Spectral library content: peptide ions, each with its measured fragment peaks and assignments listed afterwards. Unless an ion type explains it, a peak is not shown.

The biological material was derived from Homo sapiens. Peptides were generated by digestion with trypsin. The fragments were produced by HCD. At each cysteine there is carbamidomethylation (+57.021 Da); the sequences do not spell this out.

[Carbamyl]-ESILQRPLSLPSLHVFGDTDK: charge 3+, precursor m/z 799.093
102.056=19% <imm E>
110.072=62% <imm H>
120.081=75% <imm F>
129.102=17% <y1-H2O>
130.086=15% <y1-NH3>
145.061=17% <a1>
147.113=56% <y1>
173.056=73% <b1>
183.149=21% <int(PL-CO)>
211.144=24% <int(PL)>
227.175=15% <int(IL)>
244.129=11% <y2-H2O>
260.088=51% <b2>
298.176=12% <int(PLS)>
345.177=14% <a3>
355.160=27% <b3-H2O>
363.187=47% <y3>
373.171=20% <b3>
459.719=81% <y8^2>
486.255=14% <b4>
535.237=13% <y5>
608.305=100% <y11^2>
682.301=65% <y6>
770.414=27% <b6>
781.370=64% <y7>
793.414=18% <parent-NH3^3>
807.946=23% <b14^2>
808.449=27% <b14^2 isotope>
857.485=28% <b15^2>
891.485=14% <y16^2>
918.430=55% <y8>
955.508=19% <y17^2>
1012.049=22% <y18^2>
1017.041=20% <b18^2>
1068.584=24% <y19^2>
1112.106=22% <y20^2>
1112.604=56% <y20^2 isotope>
1180.661=73% <b10>
1215.595=60% <y11>
1477.834=19% <b13>
Match confidence: near certain

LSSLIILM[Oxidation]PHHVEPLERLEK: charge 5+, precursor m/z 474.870
129.102=20% <y1-H2O>
130.086=10% <y1-NH3>
147.113=20% <y1>
173.128=65% <a2>
183.113=15% <b2-H2O>
199.180=82% <int(LI-CO)>
201.123=40% <b2>
207.124=10% <int(PH-CO)>
209.139=15% <int(HV-CO)>
227.175=50% <int(LI)>
235.118=35% <int(PH)>
237.134=15% <int(HV)>
261.126=22% <int(LM[Oxidation])>
270.145=75% <b3-H2O>
275.125=10% <int(HH)>
288.155=27% <b3>
314.208=14% <int(SLI)>
340.259=8% <int(LII)>
372.178=16% <int(PHH)>
373.244=27% <a4>
383.228=32% <b4-H2O>
401.239=42% <b4>
442.763=54% <y7^2>
462.921=14% <y11^3>
486.326=8% <a5>
495.271=9% <y12^3>
496.312=10% <b5-H2O>
498.280=10% <y8-H2O^2>
514.323=15% <b5>
544.283=8% <y13^3>
581.979=18% <y14^3>
600.289=15% <int(PHHVE)>
625.348=53% <y10^2>
674.379=18% <y5>
693.878=38% <y11^2>
733.398=9% <y12-H2O^2>
742.403=100% <y12^2>
783.918=12% <y13-CH4SO^2>
787.466=16% <y6>
807.414=9% <y13-NH3^2>
815.923=17% <y13^2>
816.420=19% <y13^2 isotope>
840.461=17% <y14-CH4SO^2>
872.465=38% <y14^2>
884.518=78% <y7>
929.005=12% <y15^2>
1013.565=38% <y8>
1112.629=29% <y9>
1249.690=23% <y10>
Match confidence: near certain